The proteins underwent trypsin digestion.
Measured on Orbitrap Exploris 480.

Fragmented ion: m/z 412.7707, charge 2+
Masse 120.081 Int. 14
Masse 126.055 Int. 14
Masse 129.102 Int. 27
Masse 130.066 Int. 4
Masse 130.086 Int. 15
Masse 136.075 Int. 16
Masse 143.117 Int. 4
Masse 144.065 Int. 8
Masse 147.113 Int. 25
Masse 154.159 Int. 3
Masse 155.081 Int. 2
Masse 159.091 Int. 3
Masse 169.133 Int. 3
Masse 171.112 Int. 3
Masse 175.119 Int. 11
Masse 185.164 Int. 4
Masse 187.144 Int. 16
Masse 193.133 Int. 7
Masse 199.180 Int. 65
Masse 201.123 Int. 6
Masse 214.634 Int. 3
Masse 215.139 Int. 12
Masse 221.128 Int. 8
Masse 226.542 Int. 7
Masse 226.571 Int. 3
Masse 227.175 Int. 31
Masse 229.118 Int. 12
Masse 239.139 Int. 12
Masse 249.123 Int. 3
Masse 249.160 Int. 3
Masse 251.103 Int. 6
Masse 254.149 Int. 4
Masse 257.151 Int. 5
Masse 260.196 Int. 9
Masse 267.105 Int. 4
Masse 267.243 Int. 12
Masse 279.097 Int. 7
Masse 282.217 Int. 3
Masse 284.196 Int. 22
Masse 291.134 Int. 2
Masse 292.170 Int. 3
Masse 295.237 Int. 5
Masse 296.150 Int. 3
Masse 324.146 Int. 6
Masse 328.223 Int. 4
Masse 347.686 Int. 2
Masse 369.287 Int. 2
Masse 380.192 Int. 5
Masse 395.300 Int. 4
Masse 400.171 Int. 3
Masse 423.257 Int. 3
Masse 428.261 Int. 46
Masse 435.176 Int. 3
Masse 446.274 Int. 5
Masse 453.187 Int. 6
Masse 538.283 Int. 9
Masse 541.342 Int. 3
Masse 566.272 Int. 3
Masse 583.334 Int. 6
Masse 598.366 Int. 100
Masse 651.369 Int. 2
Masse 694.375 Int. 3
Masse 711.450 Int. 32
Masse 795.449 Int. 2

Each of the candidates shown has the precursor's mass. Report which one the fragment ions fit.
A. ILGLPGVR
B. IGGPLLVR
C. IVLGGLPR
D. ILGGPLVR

A - ILGLPGVR. Matched b and y ions by option: 8 for A, 3 for B, 2 for C and 6 for D.

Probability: 90%
Other possibilities: ILGIPGVR | 5%
Marked peaks for the first candidate:
m/z 143.117: int. LG-CO
m/z 155.081: int. PG
m/z 171.112: int. LG
m/z 175.119: y(1)
m/z 199.180: a(2)
m/z 214.634: y(4)++
m/z 227.175: b(2)
m/z 254.149: int. PGV
m/z 284.196: b(3)
m/z 428.261: y(4)
m/z 541.342: y(5)
m/z 598.366: y(6)
m/z 711.450: y(7)